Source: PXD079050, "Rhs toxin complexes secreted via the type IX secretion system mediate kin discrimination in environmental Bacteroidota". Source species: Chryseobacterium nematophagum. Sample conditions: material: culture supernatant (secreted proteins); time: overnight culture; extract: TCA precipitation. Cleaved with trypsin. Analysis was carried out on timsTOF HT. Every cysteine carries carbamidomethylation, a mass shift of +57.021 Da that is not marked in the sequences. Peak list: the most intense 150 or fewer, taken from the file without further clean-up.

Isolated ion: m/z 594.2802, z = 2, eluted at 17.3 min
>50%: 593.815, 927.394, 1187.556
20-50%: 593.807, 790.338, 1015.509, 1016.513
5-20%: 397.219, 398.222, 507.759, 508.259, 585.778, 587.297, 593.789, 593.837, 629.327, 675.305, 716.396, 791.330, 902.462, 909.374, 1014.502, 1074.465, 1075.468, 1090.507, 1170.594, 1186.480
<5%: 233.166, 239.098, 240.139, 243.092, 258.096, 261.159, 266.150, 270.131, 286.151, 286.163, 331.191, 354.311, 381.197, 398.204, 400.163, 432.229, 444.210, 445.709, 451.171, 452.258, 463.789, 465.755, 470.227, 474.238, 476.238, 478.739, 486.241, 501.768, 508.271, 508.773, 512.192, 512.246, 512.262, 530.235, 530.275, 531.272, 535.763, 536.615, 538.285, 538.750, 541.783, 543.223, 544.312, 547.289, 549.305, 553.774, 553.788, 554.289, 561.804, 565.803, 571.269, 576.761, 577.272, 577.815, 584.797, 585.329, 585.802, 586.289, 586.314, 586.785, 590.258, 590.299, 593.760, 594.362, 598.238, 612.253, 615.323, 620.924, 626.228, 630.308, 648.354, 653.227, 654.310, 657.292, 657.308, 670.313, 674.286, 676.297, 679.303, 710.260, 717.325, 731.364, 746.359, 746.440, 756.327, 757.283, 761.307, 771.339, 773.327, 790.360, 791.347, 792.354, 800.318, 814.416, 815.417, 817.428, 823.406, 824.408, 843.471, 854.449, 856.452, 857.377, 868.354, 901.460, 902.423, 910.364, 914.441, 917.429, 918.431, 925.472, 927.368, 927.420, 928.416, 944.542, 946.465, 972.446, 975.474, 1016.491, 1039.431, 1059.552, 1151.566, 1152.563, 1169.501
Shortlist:
#1 IFHDENEQR	99%
Chemical formula: C50H74N16O18; Calculated monoisotopic mass: 1186.5367 Da; Share of listed intensity explained: 25%; Bond coverage: 5 of 8; Measured neutral mass: 1186.546 Da; Stretches of unproven order: E5-N6, E7-R9
Matched peaks: 233.166 = a2 | 261.159 = b2 | 286.151 = y2-NH3 | 400.163 = int FHD | 432.229 = y3 | 657.292 = y5-H2O | 675.305 = y5 | 756.327 = b6 | 790.338 = y6 | 791.347 = y6 iso1 | 792.354 = y6 iso2 | 868.354 = b7-NH3 | 909.374 = y7-H2O | 910.364 = y7-NH3 | 927.394 = y7 | 1074.465 = y8 | 1075.468 = y8 iso1